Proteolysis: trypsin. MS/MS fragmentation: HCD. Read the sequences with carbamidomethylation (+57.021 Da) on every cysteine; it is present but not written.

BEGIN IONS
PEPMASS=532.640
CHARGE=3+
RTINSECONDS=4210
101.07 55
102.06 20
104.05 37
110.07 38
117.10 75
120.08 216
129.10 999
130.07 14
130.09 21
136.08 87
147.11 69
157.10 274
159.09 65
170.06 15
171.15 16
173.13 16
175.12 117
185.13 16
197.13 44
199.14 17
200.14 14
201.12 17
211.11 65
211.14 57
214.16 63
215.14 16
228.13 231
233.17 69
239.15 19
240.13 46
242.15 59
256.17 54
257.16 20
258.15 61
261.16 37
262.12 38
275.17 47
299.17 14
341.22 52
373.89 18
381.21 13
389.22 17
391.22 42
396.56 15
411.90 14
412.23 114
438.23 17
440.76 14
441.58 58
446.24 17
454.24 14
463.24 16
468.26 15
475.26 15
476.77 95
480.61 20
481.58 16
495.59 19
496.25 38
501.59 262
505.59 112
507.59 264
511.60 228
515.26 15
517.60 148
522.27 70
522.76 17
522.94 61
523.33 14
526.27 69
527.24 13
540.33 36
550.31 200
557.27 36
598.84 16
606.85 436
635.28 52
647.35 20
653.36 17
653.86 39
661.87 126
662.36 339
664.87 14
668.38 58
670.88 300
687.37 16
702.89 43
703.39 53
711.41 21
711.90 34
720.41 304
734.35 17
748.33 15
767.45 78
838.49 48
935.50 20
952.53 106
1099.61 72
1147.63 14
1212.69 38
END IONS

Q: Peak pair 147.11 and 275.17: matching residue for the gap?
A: A residue mass of 128.06, that of glutamine (Q), matches the observed gap of 128.06.

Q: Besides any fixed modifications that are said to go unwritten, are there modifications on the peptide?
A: Nope.

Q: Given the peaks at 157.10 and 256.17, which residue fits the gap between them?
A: With a residue mass of 99.07, valine (V) matches the gap of 99.07.

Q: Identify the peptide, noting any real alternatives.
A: GVVQLFNAVQKHQK, probability 99%

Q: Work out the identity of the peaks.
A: 101.07 [imm. Q], 110.07 [imm. H], 120.08 [imm. F], 129.10 [a2], 130.09 [y1-17], 147.11 [y1], 157.10 [b2], 171.15 [int VV-28], 199.14 [int VV], 200.14 [int VQ-28], 214.16 [int QL-28], 228.13 [int VQ], 233.17 [int LF-28], 242.15 [int QL], 256.17 [b3], 257.16 [y2-18], 258.15 [y2-17], 261.16 [int LF], 262.12 [int FN], 275.17 [y2], 299.17 [int AVQ], 341.22 [int VQL], 389.22 [int QLF], 412.23 [y3], 446.24 [int LFNA], 468.26 [y8-17(2+)], 476.77 [y8(2+)], 480.61 [y12(3+)], 540.33 [y4], 550.31 [y9(2+)], 606.85 [y10(2+)], 662.36 [y11-17(2+)], 668.38 [y5], 670.88 [y11(2+)], 711.90 [y12-17(2+)], 720.41 [y12(2+)], 767.45 [y6], 838.49 [y7], 935.50 [y8-17], 952.53 [y8], 1099.61 [y9], 1212.69 [y10]